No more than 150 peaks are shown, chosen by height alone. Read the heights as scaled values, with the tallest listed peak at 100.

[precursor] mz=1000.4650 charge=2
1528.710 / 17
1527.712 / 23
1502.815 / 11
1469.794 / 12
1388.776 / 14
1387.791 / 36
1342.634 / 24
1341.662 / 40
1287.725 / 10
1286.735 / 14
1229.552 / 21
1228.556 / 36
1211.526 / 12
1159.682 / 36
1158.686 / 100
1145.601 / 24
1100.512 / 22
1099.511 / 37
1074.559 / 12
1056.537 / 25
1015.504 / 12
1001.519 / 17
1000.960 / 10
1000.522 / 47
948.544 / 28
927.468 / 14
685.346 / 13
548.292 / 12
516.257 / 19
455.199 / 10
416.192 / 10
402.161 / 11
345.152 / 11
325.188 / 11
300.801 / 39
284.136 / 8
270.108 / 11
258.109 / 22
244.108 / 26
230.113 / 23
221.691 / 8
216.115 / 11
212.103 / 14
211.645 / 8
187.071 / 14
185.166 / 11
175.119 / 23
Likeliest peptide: GWTQWIEGDELHLEMR - 90%
Modifications: none | Share of listed intensity explained: 35% | Backbone bonds with an ion: 10 of 15 | Organism: Rattus norvegicus | Measured neutral mass: 1998.915 Da | Order not fixed by the main ion series: G1-W2, G8-D9, E10-L11, L13-M15
Assignments:
1341.66 y11
1099.51 y9
1228.56 y10
244.11 b2
175.12 y1
1527.71 y12
1100.51 y9 isotope
1229.55 y10 isotope
1528.71 y12 isotope
927.47 y7
685.35 y5
548.29 y4
1211.53 y10-NH3
216.12 a2
345.15 b3
455.20 b4-H2O
416.19 internal WTQ

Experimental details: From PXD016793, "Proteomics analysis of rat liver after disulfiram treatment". The material is from Rattus norvegicus. Digestion of the proteins employed trypsin. The mass spectrometer used was Q Exactive, with HCD as the fragmentation method.